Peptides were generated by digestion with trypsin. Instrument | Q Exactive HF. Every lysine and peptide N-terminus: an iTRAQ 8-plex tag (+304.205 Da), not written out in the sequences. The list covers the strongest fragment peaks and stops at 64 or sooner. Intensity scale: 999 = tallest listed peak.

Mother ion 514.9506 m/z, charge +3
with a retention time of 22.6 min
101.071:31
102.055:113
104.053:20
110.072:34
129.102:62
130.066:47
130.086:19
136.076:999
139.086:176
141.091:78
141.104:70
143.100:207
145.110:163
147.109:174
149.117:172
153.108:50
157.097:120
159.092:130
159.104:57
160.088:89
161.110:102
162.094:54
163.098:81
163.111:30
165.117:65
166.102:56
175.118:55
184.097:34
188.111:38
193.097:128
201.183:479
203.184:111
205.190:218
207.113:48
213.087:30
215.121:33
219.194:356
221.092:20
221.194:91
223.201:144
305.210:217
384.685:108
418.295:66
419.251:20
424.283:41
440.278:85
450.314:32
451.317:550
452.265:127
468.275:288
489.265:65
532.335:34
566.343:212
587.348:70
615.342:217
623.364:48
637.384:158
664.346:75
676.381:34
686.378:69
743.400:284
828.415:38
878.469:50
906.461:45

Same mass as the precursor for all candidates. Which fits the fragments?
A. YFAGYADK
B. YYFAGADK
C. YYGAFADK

Pick A, YFAGYADK. Tally of matched b and y ions: 8 for A, 5 for B and 5 for C.

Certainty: almost certain
Marked peaks:
136.076,imm Y
305.210,intact tag
440.278,a1
451.317,y1
468.275,b1
566.343,y2
587.348,a2
615.342,b2
637.384,y3
686.378,b3
743.400,b4
878.469,a5
906.461,b5